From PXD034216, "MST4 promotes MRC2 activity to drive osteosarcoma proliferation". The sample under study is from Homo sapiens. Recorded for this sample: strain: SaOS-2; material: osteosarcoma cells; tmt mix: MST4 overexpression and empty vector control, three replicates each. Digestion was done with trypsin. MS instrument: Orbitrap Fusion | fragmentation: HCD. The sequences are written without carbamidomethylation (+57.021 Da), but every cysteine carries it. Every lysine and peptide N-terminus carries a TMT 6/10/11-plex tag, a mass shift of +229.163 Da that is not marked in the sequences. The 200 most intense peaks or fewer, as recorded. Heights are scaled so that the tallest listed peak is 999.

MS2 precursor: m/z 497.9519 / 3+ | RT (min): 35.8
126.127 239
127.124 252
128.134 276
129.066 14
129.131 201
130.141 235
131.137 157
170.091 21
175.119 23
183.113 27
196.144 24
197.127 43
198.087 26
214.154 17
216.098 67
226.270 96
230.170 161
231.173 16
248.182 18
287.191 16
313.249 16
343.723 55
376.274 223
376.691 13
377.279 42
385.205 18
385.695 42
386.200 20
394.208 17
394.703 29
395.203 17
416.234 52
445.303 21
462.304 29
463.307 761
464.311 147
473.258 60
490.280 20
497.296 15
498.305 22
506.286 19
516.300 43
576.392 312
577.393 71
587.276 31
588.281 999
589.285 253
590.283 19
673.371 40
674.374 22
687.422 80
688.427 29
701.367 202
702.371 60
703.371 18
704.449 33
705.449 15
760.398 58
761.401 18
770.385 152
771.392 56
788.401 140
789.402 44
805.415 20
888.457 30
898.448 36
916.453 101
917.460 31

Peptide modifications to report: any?
No, none to report.

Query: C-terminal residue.
Lysine (K)

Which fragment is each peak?
b4 = 588.281, y2 = 463.307, y3 = 576.392, reporter ion = 128.134, b4 M+1 = 589.285, reporter ion = 127.124, reporter ion = 126.127, reporter ion = 130.141, y1 = 376.274, b5 = 701.367, reporter ion = 129.131, cleaved tag = 230.170, reporter ion = 131.137, b6-18 = 770.385, y2 M+1 = 464.311, b6 = 788.401, b7 = 916.453, y4-17 = 687.422, y3 M+1 = 577.393, int SQ = 216.098, b3 = 473.258, b5 M+1 = 702.371, a6 = 760.398, b6-18 M+1 = 771.392, y4-18^2 = 343.723, b2 = 416.234, b6 M+1 = 789.402, y1 M+1 = 377.279, a5 = 673.371, b7-18 = 898.448, y4 = 704.449, b7 M+1 = 917.460, a7 = 888.457, y4-17 M+1 = 688.427, int SQ-18 = 198.087, a5 M+1 = 674.374, b4 M+2 = 590.283, b5 M+2 = 703.371, a6 M+1 = 761.401, cleaved tag M+1 = 231.173, b1 = 287.191, y4 M+1 = 705.449

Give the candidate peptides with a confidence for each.
GEGDLSQLSK 99%

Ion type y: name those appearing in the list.
y1, y2, y3 and y4.

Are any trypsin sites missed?
Zero missed sites.